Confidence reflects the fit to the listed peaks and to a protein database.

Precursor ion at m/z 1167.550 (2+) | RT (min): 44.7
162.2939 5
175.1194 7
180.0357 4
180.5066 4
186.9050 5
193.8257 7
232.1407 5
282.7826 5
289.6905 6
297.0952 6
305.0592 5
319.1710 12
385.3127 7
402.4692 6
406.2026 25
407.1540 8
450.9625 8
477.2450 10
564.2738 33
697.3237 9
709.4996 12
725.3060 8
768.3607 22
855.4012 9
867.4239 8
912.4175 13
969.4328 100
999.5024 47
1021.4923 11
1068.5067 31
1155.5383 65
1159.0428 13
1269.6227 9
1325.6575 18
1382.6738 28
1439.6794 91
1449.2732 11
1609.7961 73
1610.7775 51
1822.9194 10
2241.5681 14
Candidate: YSSSSGGVGLGGGLSVGGSGFSASSGR
Confidence: 0.99
PTMs: none | Protein's organism: Homo sapiens | Measured neutral mass: 2333.085 Da
Peaks accounted for: 175.1194 [y1] | 232.1407 [y2] | 319.1710 [y3] | 406.2026 [y4] | 407.1540 [b4-H2O] | 477.2450 [y5] | 564.2738 [y6] | 725.3060 [b8] | 768.3607 [y8] | 855.4012 [y9] | 912.4175 [y10] | 969.4328 [y11] | 1068.5067 [y12] | 1155.5383 [y13] | 1159.0428 [precursor-NH3++] | 1325.6575 [y15] | 1382.6738 [y16] | 1439.6794 [y17] | 1609.7961 [y19] | 1822.9194 [y22]

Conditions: Biological source: Homo sapiens. Method used for fragmentation: HCD.